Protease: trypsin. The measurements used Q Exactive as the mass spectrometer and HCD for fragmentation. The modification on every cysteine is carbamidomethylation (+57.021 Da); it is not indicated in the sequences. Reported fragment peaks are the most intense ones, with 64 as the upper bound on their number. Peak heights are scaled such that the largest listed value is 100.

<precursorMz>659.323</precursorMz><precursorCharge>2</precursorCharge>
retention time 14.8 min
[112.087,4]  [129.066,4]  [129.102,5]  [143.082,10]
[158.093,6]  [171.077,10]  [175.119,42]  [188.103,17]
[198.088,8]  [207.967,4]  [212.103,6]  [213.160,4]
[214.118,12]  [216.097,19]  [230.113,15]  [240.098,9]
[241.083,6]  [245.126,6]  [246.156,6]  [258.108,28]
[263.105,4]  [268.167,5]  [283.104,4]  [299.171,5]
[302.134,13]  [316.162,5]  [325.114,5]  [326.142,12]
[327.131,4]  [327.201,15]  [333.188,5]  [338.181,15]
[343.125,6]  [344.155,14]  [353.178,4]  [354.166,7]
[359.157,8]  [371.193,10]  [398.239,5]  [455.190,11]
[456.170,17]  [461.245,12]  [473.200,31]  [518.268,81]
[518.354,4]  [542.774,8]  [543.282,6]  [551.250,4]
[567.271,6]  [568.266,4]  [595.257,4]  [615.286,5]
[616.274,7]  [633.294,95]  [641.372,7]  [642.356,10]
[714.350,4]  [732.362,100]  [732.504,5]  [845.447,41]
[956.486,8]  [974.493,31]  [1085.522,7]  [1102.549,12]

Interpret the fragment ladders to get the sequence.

Charge 2+ and m/z 659.323 put the neutral mass of the precursor at 1316.631 Da.

y series, read from the C-terminus, starting from water plus a proton (19.018):
y1 175.119: +156.101 = R
y2 246.156: +71.037 = A
y ion 461.245: +215.089 = a gap that fits N + T, or Q + S (order open)
y ion 518.268: +57.023 = G
y ion 633.294: +115.026 = a mass that would fit D
y ion 732.362: +99.068 = V
y ion 845.447: +113.085 = L/I
y ion 974.493: +129.046 = E
y ion 1102.549: +128.056 = Q
Between the last y ion and the whole peptide (MH+): 215.09 = a gap that fits N + T, or Q + S (order open)

b series | from N-terminus | start H+ (1.007):
b2 216.097: +215.090 = a gap that fits N + T, or Q + S (order open)
b3 344.155: +128.058 = Q
b4 473.200: +129.045 = E

Partial sequence: [215.090 Da]QELV[115.026 Da]G[215.089 Da]AR. Read L as L or I.

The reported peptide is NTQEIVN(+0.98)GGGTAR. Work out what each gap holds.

NT accounts for the 215.090 gap (calc. 215.091).
N(+0.98) accounts for the 115.026 gap (calc. 115.027).
GGT accounts for the 215.089 gap (calc. 215.091).
Total: 1316.632 Da calculated, 1316.631 Da from the precursor.

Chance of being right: 0.99
Annotated peaks: 112.09 (imm. R-NH3), 158.09 (y1-NH3), 175.12 (y1), 188.10 (a2), 198.09 (b2-H2O), 212.10 (internal-TQ-H2O), 213.16 (internal-IV), 216.10 (b2), 230.11 (internal-TQ), 240.10 (internal-QE-H2O), 246.16 (y2), 258.11 (internal-QE), 316.16 (a3), 326.14 (b3-H2O), 327.13 (b3-NH3), 344.16 (b3), 353.18 (internal-QEI-H2O), 359.16 (internal-TQE), 371.19 (internal-QEI), 455.19 (b4-H2O), 456.17 (b4-NH3), 461.25 (y5), 473.20 (b4), 518.27 (y6), 542.77 (y11-H2O 2+), 568.27 (b5-H2O), 615.29 (y7-H2O), 616.27 (y7-NH3), 633.29 (y7), 714.35 (y8-H2O), 732.36 (y8), 845.45 (y9), 956.49 (y10-H2O), 974.49 (y10), 1085.52 (y11-NH3), 1102.55 (y11)